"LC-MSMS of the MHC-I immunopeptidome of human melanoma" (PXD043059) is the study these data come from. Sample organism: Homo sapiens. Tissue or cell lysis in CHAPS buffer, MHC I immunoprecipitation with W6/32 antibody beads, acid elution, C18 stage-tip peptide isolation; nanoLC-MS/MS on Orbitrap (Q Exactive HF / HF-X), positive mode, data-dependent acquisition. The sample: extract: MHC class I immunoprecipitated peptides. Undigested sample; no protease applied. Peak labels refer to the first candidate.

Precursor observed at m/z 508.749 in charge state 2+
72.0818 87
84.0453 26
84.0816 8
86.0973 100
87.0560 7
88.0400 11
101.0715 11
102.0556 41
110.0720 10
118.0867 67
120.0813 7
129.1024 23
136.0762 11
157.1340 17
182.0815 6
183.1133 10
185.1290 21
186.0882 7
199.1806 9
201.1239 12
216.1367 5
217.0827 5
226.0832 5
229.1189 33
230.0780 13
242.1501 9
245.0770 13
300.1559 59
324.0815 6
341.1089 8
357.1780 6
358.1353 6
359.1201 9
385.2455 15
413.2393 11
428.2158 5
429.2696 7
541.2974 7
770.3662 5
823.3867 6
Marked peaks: 72.0818 is imm(V) | 84.0453 is imm(E-H2O) | 86.0973 is imm(L/I) | 87.0560 is imm(N) | 88.0400 is imm(D) | 101.0715 is imm(Q) | 102.0556 is imm(E) | 118.0867 is y1 | 157.1340 is a2 | 185.1290 is b2 | 217.0827 is int. DE-CO | 229.1189 is y2-H2O | 230.0780 is int. ND | 242.1501 is int. LQ | 245.0770 is int. DE | 300.1559 is b3 | 341.1089 is int. NDE-H2O | 357.1780 is int. DLQ | 358.1353 is int. QND | 359.1201 is int. NDE | 385.2455 is a4 | 413.2393 is b4 | 428.2158 is int. ADLQ | 541.2974 is b5 | 770.3662 is b7
Best hit: LADLQNDEV
Assignment confidence: 0.95
Modifications: none; Molecular formula: C42H69N11O18; Calculated monoisotopic mass: 1015.4822 Da; Cleavages seen: 6 of 8; Species: Homo sapiens